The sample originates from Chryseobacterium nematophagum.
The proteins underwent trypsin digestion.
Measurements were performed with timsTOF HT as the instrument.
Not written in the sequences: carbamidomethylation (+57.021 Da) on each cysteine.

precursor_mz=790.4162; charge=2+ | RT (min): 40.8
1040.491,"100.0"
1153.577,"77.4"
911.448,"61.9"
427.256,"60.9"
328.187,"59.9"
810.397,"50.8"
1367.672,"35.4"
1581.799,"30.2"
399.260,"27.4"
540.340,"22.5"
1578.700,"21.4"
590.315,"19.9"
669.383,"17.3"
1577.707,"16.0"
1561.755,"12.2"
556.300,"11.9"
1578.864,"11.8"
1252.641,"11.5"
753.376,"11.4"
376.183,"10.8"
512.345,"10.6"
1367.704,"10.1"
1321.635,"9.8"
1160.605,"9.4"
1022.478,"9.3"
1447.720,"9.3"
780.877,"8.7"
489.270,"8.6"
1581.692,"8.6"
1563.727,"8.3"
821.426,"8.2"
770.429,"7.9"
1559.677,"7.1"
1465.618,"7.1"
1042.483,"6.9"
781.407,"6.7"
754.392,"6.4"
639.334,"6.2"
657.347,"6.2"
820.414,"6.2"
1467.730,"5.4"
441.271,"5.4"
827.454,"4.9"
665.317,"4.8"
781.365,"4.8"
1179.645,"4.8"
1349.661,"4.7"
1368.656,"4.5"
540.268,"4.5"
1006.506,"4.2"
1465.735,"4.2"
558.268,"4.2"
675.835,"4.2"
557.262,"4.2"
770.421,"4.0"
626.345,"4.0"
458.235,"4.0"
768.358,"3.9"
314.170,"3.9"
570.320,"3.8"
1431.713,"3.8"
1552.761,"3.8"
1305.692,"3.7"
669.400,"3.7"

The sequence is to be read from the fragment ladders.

Precursor record: m/z 790.4162 | charge 2+ | neutral mass 1578.818 Da.

Reading the y ions from the C-terminus, with water plus a proton (19.018) as the start:
y ion 376.183: +357.165 = a gap that this step does not resolve
y ion 489.270: +113.087 = L/I
y ion 590.315: +101.045 = T
y ion 753.376: +163.061 = Y
y ion 810.397: +57.021 = G
y ion 911.448: +101.051 = T
y ion 1040.491: +129.043 = E
y ion 1153.577: +113.086 = L/I
y ion 1252.641: +99.064 = V
y ion 1367.672: +115.031 = D
The last y ion falls 212.15 short of MH+, which corresponds to a gap (could be L/I + V, in either order)

b fragments, read from the N-terminus, starting with one proton (1.007):
b ion 328.187: +327.180 = a gap that this step does not resolve
b ion 427.256: +99.069 = V
b ion 540.340: +113.084 = L/I
b ion 669.383: +129.043 = E
b ion 770.429: +101.046 = T
b ion 827.454: +57.025 = G

Combined: [212.15]DVLETGYTL[357.165]. These steps give only the mass of each gap. Read L as L or I.

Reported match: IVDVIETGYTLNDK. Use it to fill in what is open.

The gap of 212.15 is IV, calculated 212.152.
The gap of 357.165 is NDK, calculated 357.165.
The whole peptide comes to 1578.814 Da, against 1578.818 measured.

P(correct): 0.99
Peak labels: 314.170 (int VDV) | 328.187 (b3) | 376.183 (y3) | 399.260 (a4) | 427.256 (b4) | 489.270 (y4) | 512.345 (a5) | 540.340 (b5) | 590.315 (y5) | 669.383 (b6) | 753.376 (y6) | 770.429 (b7) | 781.407 (p-H2O²⁺) | 810.397 (y7) | 827.454 (b8) | 911.448 (y8) | 1022.478 (y9-H2O) | 1040.491 (y9) | 1153.577 (y10) | 1252.641 (y11) | 1349.661 (y12-H2O) | 1367.672 (y12)